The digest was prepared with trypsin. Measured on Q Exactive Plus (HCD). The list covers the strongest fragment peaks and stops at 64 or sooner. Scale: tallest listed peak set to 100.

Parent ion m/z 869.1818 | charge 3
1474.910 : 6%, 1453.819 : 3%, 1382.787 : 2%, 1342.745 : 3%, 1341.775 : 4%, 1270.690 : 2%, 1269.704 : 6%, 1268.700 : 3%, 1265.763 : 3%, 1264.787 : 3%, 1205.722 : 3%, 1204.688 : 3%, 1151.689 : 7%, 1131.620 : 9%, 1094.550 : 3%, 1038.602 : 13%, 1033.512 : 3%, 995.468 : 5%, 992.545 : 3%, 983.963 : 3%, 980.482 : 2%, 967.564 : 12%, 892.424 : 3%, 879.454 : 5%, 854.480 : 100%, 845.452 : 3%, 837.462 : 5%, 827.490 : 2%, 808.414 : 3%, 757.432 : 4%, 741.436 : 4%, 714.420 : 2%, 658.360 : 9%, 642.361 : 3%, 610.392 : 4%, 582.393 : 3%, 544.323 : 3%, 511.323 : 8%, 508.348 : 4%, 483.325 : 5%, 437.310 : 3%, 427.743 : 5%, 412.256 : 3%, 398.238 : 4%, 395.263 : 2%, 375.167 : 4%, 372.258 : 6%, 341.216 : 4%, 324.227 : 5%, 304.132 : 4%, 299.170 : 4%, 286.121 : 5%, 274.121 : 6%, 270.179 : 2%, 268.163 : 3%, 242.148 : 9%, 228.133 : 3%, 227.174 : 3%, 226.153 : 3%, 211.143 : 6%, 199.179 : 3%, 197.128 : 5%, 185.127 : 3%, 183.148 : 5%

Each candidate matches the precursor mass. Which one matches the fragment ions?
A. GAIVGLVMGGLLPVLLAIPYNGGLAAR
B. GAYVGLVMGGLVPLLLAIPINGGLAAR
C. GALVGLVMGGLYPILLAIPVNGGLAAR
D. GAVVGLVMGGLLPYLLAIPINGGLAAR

Option C: GALVGLVMGGLYPILLAIPVNGGLAAR. Matching the b and y ions to the spectrum gives 9 for A, 2 for B, 18 for C and 3 for D.

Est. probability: 99%
Marked peaks: 183.148 is internal PI-CO | 185.127 is internal AL | 197.128 is internal PV | 199.179 is internal IL-CO | 211.143 is internal PI | 227.174 is internal IL | 228.133 is internal GGL | 242.148 is b3 | 270.179 is internal LVG | 299.170 is internal GGLA | 324.227 is internal PIL | 341.216 is b4 | 395.263 is internal LAIP | 398.238 is b5 | 427.743 is y9²⁺ | 437.310 is internal PILL | 483.325 is a6 | 508.348 is internal PILLA | 511.323 is b6 | 544.323 is y6 | 582.393 is a7 | 610.392 is b7 | 658.360 is y7 | 741.436 is b8 | 757.432 is y8 | 837.462 is b10-H2O | 854.480 is y9 | 967.564 is y10 | 1038.602 is y11 | 1131.620 is b12 | 1151.689 is y12 | 1264.787 is y13 | 1341.775 is b14 | 1474.910 is y15